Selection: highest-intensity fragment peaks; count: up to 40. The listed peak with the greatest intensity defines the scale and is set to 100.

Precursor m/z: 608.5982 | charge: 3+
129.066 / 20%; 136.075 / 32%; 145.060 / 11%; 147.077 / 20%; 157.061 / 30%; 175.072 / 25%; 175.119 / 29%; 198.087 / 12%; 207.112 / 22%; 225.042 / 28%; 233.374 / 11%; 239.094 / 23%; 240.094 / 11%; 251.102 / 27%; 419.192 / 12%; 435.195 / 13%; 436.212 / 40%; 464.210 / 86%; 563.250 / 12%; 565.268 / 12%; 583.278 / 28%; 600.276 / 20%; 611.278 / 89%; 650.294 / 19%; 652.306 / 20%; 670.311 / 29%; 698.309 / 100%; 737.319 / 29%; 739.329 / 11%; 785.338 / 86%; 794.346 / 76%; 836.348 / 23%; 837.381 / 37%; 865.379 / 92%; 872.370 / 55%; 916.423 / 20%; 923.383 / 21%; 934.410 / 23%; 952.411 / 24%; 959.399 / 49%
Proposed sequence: DYRQSSGASSSSFS(fo)SSR (prob. 20%); else DYRQSSGASSSSFSS(fo)SR (prob. 20%); else DYRQSSGASSSSFSSS(fo)R (prob. 20%); else DYRQSSGASSSS(fo)FSSSR (prob. 15%)
The site of the modification is ambiguous.
Neutral mass: 1822.773 Da
What each peak is under the best match: y1 175.119, y4 464.210, y5 611.278, y6 698.309, y7 785.338, y8 872.370, y9 959.399, b3 435.195, b4 563.250, b5 650.294, b6 737.319, b7 794.346, b8 865.379, b9 952.411, b9-H2O 934.410, a2 251.102, a8 837.381, GA internal 129.066, SG internal 145.060, SS-CO internal 147.077, SS-H2O internal 157.061, SS internal 175.072, imm Y 136.075

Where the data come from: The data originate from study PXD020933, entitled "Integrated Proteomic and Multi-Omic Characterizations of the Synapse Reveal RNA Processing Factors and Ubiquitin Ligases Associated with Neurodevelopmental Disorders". The study's record names Homo sapiens and Mus musculus. Proteolytic enzyme: trypsin. Fragmentation: HCD; instrument: Q Exactive.